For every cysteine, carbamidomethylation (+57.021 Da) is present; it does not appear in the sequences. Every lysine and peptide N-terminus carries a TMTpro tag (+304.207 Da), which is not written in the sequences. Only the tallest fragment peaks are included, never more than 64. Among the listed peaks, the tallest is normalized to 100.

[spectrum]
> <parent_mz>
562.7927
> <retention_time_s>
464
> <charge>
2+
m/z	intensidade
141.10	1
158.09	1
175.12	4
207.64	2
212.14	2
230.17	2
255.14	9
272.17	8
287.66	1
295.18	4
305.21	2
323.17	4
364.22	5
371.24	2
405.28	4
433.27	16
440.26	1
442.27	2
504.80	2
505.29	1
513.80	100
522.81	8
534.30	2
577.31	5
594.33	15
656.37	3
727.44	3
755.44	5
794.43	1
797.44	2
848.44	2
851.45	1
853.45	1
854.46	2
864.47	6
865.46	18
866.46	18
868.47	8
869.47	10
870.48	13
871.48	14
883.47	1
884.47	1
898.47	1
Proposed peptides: {"QPGS(ph)VPR": "secure, 99%"}
Mods: phosphorylation on S4
Molecular formula: C39[13C]7H79N12[15N]2O16P
Theoretical neutral mass: 1123.5712 Da
Intensity explained: 54%
Cleavages seen: 4 of 6
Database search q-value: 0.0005
Source protein: Disintegrin and metalloproteinase domain-containing protein 9 (ADAM9, Q13443)
Protein positions: 749-755
Protein's organism: Homo sapiens
Residues whose order the peaks leave open: P2-S4
Fragment matches: y(1) (175.12) | y(2) (272.17) | y(3) (371.24) | b(1) (433.27) | y(1)-NH3 (158.09) | y(2)-NH3 (255.14) | y(4)-H3PO4 (440.26) | y(6)-H3PO4 (594.33) | b(4)-H3PO4 (656.37) | b(5)-H3PO4 (755.44) | a(1) (405.28) | p-H3PO4²⁺ (513.80) | whole tag (305.21)

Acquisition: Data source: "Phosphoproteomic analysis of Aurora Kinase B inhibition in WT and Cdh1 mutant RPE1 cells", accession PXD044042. Source organism: Homo sapiens. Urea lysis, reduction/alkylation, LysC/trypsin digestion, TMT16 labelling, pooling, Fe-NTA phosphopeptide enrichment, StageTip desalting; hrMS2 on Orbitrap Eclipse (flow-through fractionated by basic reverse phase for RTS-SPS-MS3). Experimental condition: strain: RPE1; material: cells; tmt mix: wild type and Cdh1 mutant, barasertib and untreated. Digest: trypsin. Spectra from Orbitrap Eclipse, fragmentation method HCD.